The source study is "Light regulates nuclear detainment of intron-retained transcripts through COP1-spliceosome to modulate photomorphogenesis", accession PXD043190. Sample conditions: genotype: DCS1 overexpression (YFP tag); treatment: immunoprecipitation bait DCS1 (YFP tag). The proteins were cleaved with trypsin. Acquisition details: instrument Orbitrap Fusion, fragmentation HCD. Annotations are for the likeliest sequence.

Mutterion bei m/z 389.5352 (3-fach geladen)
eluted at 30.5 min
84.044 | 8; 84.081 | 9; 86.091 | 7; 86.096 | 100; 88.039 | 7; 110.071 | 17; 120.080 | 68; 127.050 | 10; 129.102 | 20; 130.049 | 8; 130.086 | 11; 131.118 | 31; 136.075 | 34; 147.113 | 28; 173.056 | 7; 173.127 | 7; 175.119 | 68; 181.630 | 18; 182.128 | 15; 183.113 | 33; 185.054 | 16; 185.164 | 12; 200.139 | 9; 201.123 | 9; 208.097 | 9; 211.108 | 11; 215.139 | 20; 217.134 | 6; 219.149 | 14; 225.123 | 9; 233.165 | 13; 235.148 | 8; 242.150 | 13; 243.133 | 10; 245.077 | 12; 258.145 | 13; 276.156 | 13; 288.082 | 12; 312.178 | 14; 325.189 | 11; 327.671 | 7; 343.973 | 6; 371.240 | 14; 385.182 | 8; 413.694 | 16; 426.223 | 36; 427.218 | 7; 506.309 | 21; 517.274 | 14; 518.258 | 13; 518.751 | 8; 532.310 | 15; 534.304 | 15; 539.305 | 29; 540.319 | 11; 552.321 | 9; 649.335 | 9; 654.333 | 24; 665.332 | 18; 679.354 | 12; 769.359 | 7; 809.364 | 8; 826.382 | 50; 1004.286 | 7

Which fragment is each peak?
[(84.04, "Imm-Q-NH3"), (86.10, "Imm-L/I"), (88.04, "Imm-D"), (110.07, "Imm-H"), (175.12, "y(1)"), (225.12, "b(2)-NH3"), (242.15, "b(2)"), (288.08, "internal GDD"), (312.18, "y(2)"), (327.67, "y(5) 2+"), (385.18, "y(6) 2+"), (413.69, "y(7) 2+"), (426.22, "y(3)"), (539.31, "y(4)"), (654.33, "y(5)"), (769.36, "y(6)"), (826.38, "y(7)")]

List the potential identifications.
LQVGDDLNHR - firm, 99%

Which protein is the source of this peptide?
Trans-cinnamate 4-monooxygenase (CYP73A5, P92994), residues 47 to 56; it is shared, with other genes numbering 4.

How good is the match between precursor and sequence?
Compared with the calculated m/z (389.5353), the error amounts to -0.2 ppm.

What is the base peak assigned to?
The peak at m/z 86.096 is assigned to Imm-L/I, which represents the immonium ion of leucine or isoleucine.